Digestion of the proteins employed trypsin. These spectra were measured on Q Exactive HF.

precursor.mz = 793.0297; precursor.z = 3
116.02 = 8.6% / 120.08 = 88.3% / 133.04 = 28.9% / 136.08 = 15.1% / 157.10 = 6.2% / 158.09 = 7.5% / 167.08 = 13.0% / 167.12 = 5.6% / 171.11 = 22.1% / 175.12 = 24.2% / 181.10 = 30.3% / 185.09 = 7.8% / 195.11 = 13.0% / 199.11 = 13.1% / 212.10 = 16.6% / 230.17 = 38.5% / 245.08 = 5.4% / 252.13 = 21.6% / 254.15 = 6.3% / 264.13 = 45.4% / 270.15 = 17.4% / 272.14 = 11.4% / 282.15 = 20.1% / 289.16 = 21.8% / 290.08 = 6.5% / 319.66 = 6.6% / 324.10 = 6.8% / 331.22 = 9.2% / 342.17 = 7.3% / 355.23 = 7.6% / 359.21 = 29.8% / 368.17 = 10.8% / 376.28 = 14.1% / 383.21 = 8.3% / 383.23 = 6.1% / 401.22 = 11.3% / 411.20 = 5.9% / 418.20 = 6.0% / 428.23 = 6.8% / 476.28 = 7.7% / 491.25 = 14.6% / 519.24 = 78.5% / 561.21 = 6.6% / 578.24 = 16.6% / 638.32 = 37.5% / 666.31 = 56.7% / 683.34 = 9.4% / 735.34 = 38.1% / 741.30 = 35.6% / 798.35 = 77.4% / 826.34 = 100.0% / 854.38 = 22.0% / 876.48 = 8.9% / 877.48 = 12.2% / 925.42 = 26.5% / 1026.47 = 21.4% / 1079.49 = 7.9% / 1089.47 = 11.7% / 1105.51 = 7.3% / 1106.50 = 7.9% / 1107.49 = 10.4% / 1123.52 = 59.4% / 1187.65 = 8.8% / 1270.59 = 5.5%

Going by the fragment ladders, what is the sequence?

For precursor m/z 793.0297 and charge 3+: neutral mass 2376.067 Da.

y-ion ladder, read starting at the C-terminus, from H2O plus a proton (19.018):
y1 175.12: +156.10 = R
y2 289.16: +114.04 = N
y3 418.20: +129.04 = E
y4 578.24: +160.04 = C(+57.02)
y5 741.30: +163.06 = Y
y6 854.38: +113.08 = L/I
y7 925.42: +71.04 = A
y8 1026.47: +101.05 = T
y9 1123.52: +97.05 = P
y10 1270.59: +147.07 = F
Last y ion to MH+: 1106.48 = unidentified residues

Beginning at a proton (1.007), read the b ions from the N-terminus:
b1 359.21: +358.20 = E with the terminal +229.16
b2 519.24: +160.03 = C(+57.02)
b3 666.31: +147.07 = F
b4 826.34: +160.03 = C(+57.02)
b? 1107.49: +281.15 = unidentified residues

Combined: (+229.16)-EC(+57.02)FC(+57.02)[281.15]FPTALYC(+57.02)ENR. These steps give only the mass of each gap. I and L are not distinguished.

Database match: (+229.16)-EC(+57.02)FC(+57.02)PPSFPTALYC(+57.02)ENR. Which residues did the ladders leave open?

281.15 Da is PPS, whose residues add up to 281.138.
The whole peptide comes to 2376.054 Da, against 2376.067 measured.

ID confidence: high
Labelled peaks: b4 at 826.34; imm(F) at 120.08; b2 at 519.24; a4 at 798.35; y9 at 1123.52; b3 at 666.31; int PPS-H2O at 264.13; whole tag at 230.17; a3 at 638.32; y5 at 741.30; int PT-H2O at 181.10; b1 at 359.21; imm(C(cam)) at 133.04; y7 at 925.42; y1 at 175.12; int PT-CO at 171.11; y6 at 854.38; y2 at 289.16; int PTA-H2O at 252.13; y8 at 1026.47; int PPS at 282.15; int PTA at 270.15; y4 at 578.24; imm(Y) at 136.08; a2 at 491.25; int PT at 199.11; int PP at 195.11; int PS-H2O at 167.08; b7-H2O at 1089.47; y2-NH3 at 272.14; b7 at 1107.49; a1 at 331.22; y9-NH3 at 1106.50; a7 at 1079.49; int PS at 185.09; y1-NH3 at 158.09; y9-H2O at 1105.51; int YC(+57.02) at 324.10; y4-NH3 at 561.21; int C(+57.02)E at 290.08; int PS-CO at 157.10; int PTAL at 383.23; y3 at 418.20; int PP-CO at 167.12; y10 at 1270.59